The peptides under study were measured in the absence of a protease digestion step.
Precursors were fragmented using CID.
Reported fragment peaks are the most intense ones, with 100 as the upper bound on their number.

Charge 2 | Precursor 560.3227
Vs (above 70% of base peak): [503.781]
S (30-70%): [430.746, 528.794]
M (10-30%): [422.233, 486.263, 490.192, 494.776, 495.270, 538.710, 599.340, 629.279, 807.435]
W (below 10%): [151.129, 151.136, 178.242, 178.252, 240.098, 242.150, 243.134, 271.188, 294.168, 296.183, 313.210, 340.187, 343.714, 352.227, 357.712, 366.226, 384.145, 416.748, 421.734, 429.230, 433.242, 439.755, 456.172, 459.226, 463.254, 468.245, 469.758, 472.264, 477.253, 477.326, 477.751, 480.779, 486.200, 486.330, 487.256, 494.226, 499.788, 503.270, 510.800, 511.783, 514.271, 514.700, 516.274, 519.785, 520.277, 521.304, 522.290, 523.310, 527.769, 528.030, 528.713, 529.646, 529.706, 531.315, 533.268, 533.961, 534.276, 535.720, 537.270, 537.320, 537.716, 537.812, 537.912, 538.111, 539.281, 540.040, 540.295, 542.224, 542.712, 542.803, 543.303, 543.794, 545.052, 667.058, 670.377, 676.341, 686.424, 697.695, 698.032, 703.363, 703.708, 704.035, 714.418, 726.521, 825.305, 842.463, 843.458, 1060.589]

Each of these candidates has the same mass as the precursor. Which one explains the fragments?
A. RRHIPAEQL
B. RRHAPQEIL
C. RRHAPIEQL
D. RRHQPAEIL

The answer is C.

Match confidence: 0.85
Not ruled out: RRHAPLEQL (confidence 0.10)
Annotated peaks (best match):
y2-H2O 242.150
y2-NH3 243.134
b2-NH3 296.183
b2 313.210
internal PIE 340.187
b6-NH3++ 357.712
b6++ 366.226
b7-NH3++ 422.233
b7++ 430.746
b3-NH3 433.242
internal PIEQ 468.245
b8-NH3++ 486.263
b8++ 494.776
b4 521.304
y5 599.340
y6 670.377
b6-NH3 714.418
y7 807.435
b7-NH3 843.458